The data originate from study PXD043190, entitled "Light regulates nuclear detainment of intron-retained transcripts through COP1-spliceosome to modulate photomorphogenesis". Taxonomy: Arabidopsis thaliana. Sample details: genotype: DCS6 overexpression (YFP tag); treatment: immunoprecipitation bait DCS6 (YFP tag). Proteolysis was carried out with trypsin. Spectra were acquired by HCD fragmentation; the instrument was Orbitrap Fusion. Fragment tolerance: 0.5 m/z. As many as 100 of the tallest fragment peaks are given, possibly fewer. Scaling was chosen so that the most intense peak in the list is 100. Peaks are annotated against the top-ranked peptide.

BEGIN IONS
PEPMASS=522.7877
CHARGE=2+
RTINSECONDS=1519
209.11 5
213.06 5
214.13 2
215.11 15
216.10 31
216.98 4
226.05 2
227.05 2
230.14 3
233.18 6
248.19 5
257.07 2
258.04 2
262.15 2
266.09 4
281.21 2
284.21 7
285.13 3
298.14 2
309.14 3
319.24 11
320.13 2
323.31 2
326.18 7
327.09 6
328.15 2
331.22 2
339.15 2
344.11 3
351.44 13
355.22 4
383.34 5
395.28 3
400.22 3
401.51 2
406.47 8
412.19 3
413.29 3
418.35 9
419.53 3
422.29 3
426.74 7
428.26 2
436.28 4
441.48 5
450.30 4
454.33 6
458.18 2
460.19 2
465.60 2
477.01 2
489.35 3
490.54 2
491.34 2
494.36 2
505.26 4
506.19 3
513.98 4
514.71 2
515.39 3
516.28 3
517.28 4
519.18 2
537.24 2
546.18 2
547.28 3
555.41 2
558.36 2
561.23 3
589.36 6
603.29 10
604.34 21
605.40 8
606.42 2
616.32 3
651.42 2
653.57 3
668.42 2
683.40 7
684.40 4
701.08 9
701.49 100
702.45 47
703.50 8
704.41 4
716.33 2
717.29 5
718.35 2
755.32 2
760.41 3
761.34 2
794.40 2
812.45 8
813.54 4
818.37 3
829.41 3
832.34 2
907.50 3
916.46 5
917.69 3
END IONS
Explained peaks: {"248.19": "y2 +TK", "319.24": "y3 +A", "418.35": "y4 +V", "604.34": "y6 +SV", "701.49": "y7 +P", "351.44": "y7++", "216.10": "b3 +GAS", "344.11": "b4 +Q", "230.14": "y2-H2O", "683.40": "y7-H2O", "812.45": "y8-NH3", "326.18": "b4-H2O", "419.53": "y4 isotope", "605.40": "y6 isotope", "702.45": "y7 isotope", "813.54": "y8-NH3 isotope"}
Call: GASQPSVVATK, 99%
Modifications: none
Molecular formula: C44H77N13O16
Intensity explained: 49%
Backbone bonds with an ion: 6 of 10
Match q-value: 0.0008
Order taken from the database: G1-S3, S6-V7, T10-K11